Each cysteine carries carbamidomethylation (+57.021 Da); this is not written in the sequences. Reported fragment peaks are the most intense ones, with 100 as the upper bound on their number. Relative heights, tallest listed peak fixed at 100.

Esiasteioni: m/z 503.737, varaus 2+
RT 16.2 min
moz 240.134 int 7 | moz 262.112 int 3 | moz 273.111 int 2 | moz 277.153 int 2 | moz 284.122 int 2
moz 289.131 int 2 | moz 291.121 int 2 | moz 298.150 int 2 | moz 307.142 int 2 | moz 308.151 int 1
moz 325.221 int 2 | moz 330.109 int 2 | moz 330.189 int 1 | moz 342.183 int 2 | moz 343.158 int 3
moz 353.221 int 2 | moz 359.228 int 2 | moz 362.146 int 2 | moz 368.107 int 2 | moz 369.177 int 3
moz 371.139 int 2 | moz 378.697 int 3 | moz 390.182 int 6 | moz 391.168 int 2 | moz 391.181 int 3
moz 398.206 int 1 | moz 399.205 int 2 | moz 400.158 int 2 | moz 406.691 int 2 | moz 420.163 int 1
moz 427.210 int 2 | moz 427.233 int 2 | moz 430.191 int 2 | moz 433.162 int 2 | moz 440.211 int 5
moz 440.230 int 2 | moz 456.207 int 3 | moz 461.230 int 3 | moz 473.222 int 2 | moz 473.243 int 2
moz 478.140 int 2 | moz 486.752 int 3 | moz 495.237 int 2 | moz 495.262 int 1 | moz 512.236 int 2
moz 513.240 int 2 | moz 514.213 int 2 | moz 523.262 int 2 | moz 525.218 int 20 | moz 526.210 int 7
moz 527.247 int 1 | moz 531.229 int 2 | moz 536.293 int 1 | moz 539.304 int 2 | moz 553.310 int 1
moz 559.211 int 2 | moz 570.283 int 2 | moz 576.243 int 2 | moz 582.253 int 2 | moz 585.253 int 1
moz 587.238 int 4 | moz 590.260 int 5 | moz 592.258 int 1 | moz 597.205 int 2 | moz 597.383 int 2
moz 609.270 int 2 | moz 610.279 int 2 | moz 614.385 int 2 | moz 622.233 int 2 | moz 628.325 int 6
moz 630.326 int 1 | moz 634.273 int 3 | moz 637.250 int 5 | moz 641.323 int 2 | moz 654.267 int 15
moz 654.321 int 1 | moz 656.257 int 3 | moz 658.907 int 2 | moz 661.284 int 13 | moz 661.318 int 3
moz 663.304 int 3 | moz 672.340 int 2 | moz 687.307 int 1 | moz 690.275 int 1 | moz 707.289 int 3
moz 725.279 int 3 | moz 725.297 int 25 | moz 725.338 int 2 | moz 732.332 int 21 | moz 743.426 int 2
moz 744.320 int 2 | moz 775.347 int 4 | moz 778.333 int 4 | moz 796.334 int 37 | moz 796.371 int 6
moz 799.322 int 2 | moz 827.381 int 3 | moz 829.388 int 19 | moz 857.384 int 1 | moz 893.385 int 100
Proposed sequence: LPAAEAM[Oxidation]CK (99%)
PTMs: oxidation on M7
Calculated mass: 1005.4623 Da
Explained intensity: 59%
Protein's organism: Caulobacter vibrioides
Measured neutral mass: 1005.459 Da
Order not fixed by the main ion series: A6-M7, C8-K9
Peak assignments:
mz,ion
893.385,y(8)
796.334,y(7)
725.297,y(6)
732.332,y(7)-CH4SO
525.218,y(4)
829.388,y(8)-CH4SO
654.267,y(5)
240.134,int PAA
390.182,y(3)-CH4SO
796.371,b(8)-CH4SO
590.260,y(5)-CH4SO
440.211,int PAAEA
778.333,y(7)-H2O
369.177,int PAAE
707.289,y(6)-H2O
307.142,y(2)
353.221,b(4)

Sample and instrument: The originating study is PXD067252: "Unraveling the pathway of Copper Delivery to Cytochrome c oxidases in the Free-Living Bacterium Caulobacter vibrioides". Sample origin: Caulobacter vibrioides NA1000. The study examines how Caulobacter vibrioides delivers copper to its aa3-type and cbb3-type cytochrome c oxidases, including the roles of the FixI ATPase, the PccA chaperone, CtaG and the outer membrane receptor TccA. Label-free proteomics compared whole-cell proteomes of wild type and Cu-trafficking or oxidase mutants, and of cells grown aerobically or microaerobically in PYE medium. Recorded for this sample: strain: NA1000; material: whole cells. Digestion of the proteins employed trypsin. For these measurements the instrument was timsTOF Pro.